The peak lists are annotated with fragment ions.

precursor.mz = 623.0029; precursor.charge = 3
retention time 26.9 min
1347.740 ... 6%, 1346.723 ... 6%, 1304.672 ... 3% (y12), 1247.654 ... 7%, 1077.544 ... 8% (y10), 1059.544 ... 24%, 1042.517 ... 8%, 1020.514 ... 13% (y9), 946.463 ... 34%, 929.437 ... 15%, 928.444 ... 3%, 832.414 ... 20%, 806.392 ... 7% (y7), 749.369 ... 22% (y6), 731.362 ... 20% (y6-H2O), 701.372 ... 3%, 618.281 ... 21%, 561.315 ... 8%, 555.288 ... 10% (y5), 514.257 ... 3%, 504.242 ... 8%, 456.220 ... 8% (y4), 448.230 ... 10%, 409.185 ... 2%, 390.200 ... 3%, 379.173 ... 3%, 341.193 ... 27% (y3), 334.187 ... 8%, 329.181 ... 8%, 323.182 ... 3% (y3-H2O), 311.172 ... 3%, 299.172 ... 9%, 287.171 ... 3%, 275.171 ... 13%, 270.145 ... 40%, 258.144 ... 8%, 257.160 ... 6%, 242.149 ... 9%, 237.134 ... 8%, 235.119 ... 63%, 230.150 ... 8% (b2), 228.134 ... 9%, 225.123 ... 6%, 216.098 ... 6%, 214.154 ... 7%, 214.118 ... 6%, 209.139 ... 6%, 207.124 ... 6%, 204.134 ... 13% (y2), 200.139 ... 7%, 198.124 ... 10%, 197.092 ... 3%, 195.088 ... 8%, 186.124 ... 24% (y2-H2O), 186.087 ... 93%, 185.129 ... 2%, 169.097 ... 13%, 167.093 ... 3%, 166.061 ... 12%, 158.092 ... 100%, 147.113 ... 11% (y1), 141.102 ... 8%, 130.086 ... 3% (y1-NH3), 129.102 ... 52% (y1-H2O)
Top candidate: TKPHVNIGTIGH(cam)VDHGK (possible, 55%); or TKPH(cam)VNIGTIGHVDHGK (unlikely, 10%)

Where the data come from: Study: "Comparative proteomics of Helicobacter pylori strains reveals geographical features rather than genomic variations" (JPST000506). Conditions of this sample: organism: Helicobacter pylori. Protease used: trypsin.